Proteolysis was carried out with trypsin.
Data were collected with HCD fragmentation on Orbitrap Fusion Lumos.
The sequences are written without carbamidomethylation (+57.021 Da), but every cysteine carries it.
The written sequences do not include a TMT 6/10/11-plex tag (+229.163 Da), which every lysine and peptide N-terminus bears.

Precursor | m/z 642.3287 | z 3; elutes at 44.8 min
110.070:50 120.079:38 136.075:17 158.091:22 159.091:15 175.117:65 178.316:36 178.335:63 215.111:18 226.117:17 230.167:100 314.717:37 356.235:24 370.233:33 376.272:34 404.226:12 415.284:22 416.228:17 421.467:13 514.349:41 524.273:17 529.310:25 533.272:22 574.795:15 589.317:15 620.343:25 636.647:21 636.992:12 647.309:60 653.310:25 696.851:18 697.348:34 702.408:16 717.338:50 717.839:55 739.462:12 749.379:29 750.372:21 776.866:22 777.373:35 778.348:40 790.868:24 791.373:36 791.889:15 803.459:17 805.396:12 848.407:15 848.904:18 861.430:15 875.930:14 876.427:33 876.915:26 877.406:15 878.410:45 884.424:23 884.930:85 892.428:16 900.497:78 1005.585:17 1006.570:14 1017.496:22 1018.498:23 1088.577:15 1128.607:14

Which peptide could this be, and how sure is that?
  SSENMIREEQFLGR (0.99)

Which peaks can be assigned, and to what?
imm. F 120.079, y1-NH3+ 158.091, y1+ 175.117, y2-NH3+ 215.111, whole tag 230.167, b2+ 404.226, b7++ 524.273, b3+ 533.272, y5+ 620.343, prec-NH3+++ 636.647, b4+ 647.309, b9++ 653.310, y11++ 696.851, b10++ 717.338, b10++ isotope 717.839, y6+ 749.379, b5+ 778.348, b11++ 790.868, b11++ isotope 791.373, b13++ 875.930, y7+ 878.410, y8-NH3+ 1017.496, y8-NH3+ isotope 1018.498

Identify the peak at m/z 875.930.
Identity of m/z 875.930: b13++ - the first 13 residues (SSENMIREEQFLG), charge 2+.

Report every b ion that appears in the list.
b2, b3, b4, b5, b7, b9, b10, b11 and b13.

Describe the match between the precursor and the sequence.
Theory gives m/z 642.3298; the error is then -1.7 ppm.